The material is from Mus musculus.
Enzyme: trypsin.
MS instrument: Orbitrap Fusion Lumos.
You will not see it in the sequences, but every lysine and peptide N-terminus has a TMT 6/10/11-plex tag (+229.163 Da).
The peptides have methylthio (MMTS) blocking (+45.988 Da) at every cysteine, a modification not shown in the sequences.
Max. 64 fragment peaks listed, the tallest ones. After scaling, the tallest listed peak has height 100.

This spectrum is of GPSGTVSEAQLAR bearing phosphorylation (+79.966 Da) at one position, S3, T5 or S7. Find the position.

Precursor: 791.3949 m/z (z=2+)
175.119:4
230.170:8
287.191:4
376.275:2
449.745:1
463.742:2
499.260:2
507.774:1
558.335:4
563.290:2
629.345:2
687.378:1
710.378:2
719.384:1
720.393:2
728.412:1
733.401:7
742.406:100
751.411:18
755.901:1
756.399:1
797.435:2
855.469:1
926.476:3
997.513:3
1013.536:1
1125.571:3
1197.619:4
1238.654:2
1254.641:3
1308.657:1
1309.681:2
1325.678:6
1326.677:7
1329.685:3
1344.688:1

Site = S7; peptide = GPSGTVS(ph)EAQLAR. Take b5 at 629.345 and b6 at 728.412: this evidence fits S7 and not T5. Looking at b5 at 629.345 and b6 at 728.412, the match is with S7, not with S3.

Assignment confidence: 99%
Ion assignments: 742.406: parent-H3PO4++, 230.170: tag ion, 175.119: y1, 1197.619: y12-H3PO4, 287.191: b1, 558.335: y5, 926.476: b8-H3PO4, 1125.571: b10-H3PO4, 997.513: b9-H3PO4, 629.345: b5, 797.435: b7-H3PO4, 1238.654: b11-H3PO4, 687.378: y6, 1013.536: y10-H3PO4, 728.412: b6, 756.399: y7-H3PO4, 855.469: y8-H3PO4